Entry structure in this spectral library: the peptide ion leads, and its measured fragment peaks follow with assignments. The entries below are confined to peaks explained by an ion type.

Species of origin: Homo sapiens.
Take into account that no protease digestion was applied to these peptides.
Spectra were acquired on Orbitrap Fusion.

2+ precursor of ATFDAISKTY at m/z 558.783
120.081 : 999 "F immonium" / 136.076 : 315 "Y immonium" / 145.097 : 370 "a2" / 155.082 : 72 "b2-H2O" / 173.093 : 305 "b2" / 182.081 : 200 "y1" /
265.118 : 50 "y2-H2O" / 283.130 : 90 "y2" / 300.156 : 86 "internal DAI" / 302.151 : 53 "b3-H2O" / 317.182 : 86 "internal SKT" / 334.140 : 323 "internal FDA" /
364.151 : 101 "internal TFD" / 387.186 : 55 "internal DAIS" / 411.226 : 250 "y3" / 417.177 : 55 "b4-H2O" / 447.226 : 60 "internal FDAI" / 480.245 : 104 "y4-H2O" /
498.257 : 499 "y4" / 506.224 : 88 "b5" / 611.341 : 97 "y5" / 682.377 : 261 "y6" / 779.397 : 94 "y7-H2O" / 797.405 : 323 "y7" /
944.470 : 64 "y8"
How sure: 99%

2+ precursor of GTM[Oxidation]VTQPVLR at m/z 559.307
159.077 : 27 "b2" / 175.119 : 74 "y1" / 197.128 : 19 "internal PV" / 219.117 : 93 "internal M[Oxidation]V-CO" / 230.114 : 18 "internal TQ" / 247.111 : 42 "internal M[Oxidation]V" /
249.090 : 15 "internal TM[Oxidation]" / 271.177 : 32 "y2-NH3" / 288.102 : 95 "b3-H2O" / 288.203 : 30 "y2" / 306.112 : 94 "b3" / 310.213 : 15 "internal PVL" /
348.159 : 18 "internal TM[Oxidation]V" / 377.185 : 22 "a4" / 387.272 : 12 "y3" / 405.180 : 17 "b4" / 442.230 : 23 "b5-CH4SO" / 467.298 : 92 "y4-NH3" /
484.325 : 474 "y4" / 488.217 : 11 "b5-H2O" / 595.357 : 63 "y5-NH3" / 612.384 : 234 "y5" / 695.421 : 30 "y6-H2O" / 696.408 : 27 "y6-NH3" /
713.432 : 999 "y6" / 794.487 : 20 "y7-H2O" / 795.478 : 23 "y7-NH3" / 812.500 : 688 "y7" / 895.535 : 193 "y8-CH4SO" / 959.534 : 39 "y8"
How sure: 99%

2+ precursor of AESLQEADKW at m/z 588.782
101.070 : 155 "Q immonium" / 102.055 : 264 "E immonium" / 159.092 : 121 "W immonium" / 173.093 : 999 "a2" / 173.129 : 321 "internal SL-CO" / 201.087 : 841 "b2" /
201.124 : 145 "internal SL" / 205.098 : 117 "y1" / 242.151 : 140 "internal LQ" / 244.130 : 322 "internal DK" / 258.109 : 186 "internal QE" / 270.109 : 500 "b3-H2O" /
288.120 : 423 "b3" / 315.167 : 90 "internal ADK" / 329.146 : 128 "internal QEA" / 329.181 : 136 "internal SLQ" / 333.193 : 428 "y2" / 379.678 : 99 "y6-H2O++" /
383.193 : 96 "b4-H2O" / 444.174 : 142 "internal QEAD" / 444.210 : 89 "internal EADK" / 448.220 : 256 "y3" / 458.226 : 135 "internal ESLQ" / 501.245 : 66 "y4-H2O" /
511.252 : 66 "b5-H2O" / 519.257 : 337 "y4" / 529.263 : 95 "b5" / 630.290 : 224 "y5-H2O" / 648.300 : 471 "y5" / 758.348 : 308 "y6-H2O" /
759.333 : 578 "y6-NH3" / 776.359 : 375 "y6" / 889.443 : 265 "y7" / 958.465 : 121 "y8-H2O" / 976.475 : 847 "y8"
How sure: 99%

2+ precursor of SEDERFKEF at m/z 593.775
102.055 : 109 "E immonium" / 120.081 : 302 "F immonium" / 166.086 : 319 "y1" / 189.087 : 588 "a2" / 217.082 : 349 "b2" / 245.077 : 55 "internal ED" /
276.171 : 45 "internal FK" / 277.119 : 473 "y2-H2O" / 332.109 : 96 "b3" / 401.176 : 34 "internal DER" / 423.224 : 40 "y3" / 428.222 : 146 "y6++" /
432.273 : 63 "internal RFK" / 502.228 : 282 "b8-H2O++" / 511.233 : 617 "b8++" / 561.316 : 400 "internal ERFK" / 600.225 : 60 "b5-NH3" / 617.253 : 294 "b5" /
726.392 : 181 "y5" / 736.325 : 156 "a6" / 764.321 : 153 "b6" / 855.437 : 424 "y6" / 892.417 : 883 "b7" / 970.464 : 999 "y7" /
993.467 : 105 "a8" / 1003.445 : 42 "b8-H2O" / 1021.460 : 108 "b8" / 1081.501 : 37 "y8-H2O" / 1099.509 : 153 "y8"
How sure: 99%

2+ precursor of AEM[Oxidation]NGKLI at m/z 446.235
102.055 : 385 "E immonium" / 132.102 : 381 "y1" / 173.093 : 999 "a2" / 201.088 : 446 "b2" / 245.187 : 201 "y2" / 348.123 : 102 "b3" /
373.282 : 84 "y3" / 430.304 : 123 "y4" / 544.348 : 135 "y5" / 627.385 : 93 "y6-CH4SO" / 630.258 : 67 "b6-NH3" / 691.382 : 190 "y6" /
696.369 : 188 "b7-CH4SO" / 760.371 : 75 "b7"
How sure: 99%

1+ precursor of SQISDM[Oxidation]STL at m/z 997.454
215.140 : 65 "y2-H2O" / 216.098 : 999 "b2" / 233.151 : 41 "y2" / 316.151 : 125 "internal ISD" / 329.183 : 255 "b3" / 332.092 : 189 "internal SDM[Oxidation]-H2O" /
350.102 : 388 "internal SDM[Oxidation]" / 416.215 : 45 "b4" / 437.134 : 120 "internal SDM[Oxidation]S" / 463.186 : 122 "internal ISDM[Oxidation]" / 467.220 : 70 "y4" / 513.231 : 138 "b5-H2O" /
531.242 : 112 "b5" / 614.282 : 78 "b6-CH4SO" / 651.268 : 55 "y6-H2O" / 660.270 : 72 "b6-H2O" / 678.277 : 55 "b6"
How sure: 99%